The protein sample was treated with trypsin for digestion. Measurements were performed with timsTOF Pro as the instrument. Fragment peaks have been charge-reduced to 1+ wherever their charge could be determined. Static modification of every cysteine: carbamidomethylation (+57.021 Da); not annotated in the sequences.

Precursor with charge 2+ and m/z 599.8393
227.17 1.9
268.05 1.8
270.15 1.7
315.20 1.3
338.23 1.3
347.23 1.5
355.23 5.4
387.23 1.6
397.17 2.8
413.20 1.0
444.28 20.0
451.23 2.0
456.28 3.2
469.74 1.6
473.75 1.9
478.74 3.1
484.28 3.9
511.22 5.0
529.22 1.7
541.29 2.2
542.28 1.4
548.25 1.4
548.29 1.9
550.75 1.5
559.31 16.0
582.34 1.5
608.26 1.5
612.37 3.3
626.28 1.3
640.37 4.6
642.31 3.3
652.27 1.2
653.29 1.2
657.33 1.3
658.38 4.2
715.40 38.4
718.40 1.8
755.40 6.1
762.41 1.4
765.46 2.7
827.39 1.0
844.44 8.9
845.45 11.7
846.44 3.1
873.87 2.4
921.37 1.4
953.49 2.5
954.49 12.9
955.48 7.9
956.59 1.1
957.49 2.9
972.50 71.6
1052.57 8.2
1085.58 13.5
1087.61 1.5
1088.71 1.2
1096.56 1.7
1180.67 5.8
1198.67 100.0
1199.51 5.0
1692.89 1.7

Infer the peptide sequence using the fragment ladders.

The precursor's neutral mass is 1197.664 Da, given m/z 599.8393 and charge 2+.

y series, C-terminal end first, starting from the mass of water plus a proton (19.018):
y ion 347.23: +328.21 = a gap (residues unknown)
y ion 444.28: +97.05 = P
y ion 559.31: +115.03 = D
y ion 658.38: +99.07 = V
y ion 715.40: +57.02 = G
y ion 844.44: +129.04 = E
y ion 972.50: +128.06 = Q
y ion 1085.58: +113.08 = L/I
From the final y ion to the whole peptide (MH+): 113.09 = L/I

b ions read from the N-terminal end; the starting point is a proton (1.007):
b2 227.17: +226.16 = perhaps L/I + L/I
b3 355.23: +128.06 = Q
b4 484.28: +129.05 = E
b5 541.29: +57.01 = G
b6 640.37: +99.08 = V
b7 755.40: +115.03 = D
b ion 1052.57: +297.17 = a gap (residues unknown)
Interval from the last b ion to the full peptide (MH+ less H2O): 128.09 = K

b 1052.57 plus y 347.23 differs from the neutral mass plus two protons by 200.12 = possibly L/I + S, or T + V

These singly charged ions give only part of the sequence: LLQEGVDP<200.12>K. L is written for L/I.

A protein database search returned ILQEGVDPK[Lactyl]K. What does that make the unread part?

200.12 = K[Lactyl] (calculated 200.116)
Calculated mass 1197.661 Da; observed 1197.664 Da.

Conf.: very likely
Annotation:
227.17: b_2
347.23: y_2
355.23: b_3
413.20: internal DPK[Lactyl]
444.28: y_3
456.28: a_4
484.28: b_4
541.29: b_5
542.28: y_4-NH3
559.31: y_4
612.37: a_6
640.37: b_6
658.38: y_5
715.40: y_6
755.40: b_7
844.44: y_7
954.49: y_8-H2O
955.48: y_8-NH3
972.50: y_8
1052.57: b_9
1085.58: y_9
1198.67: parent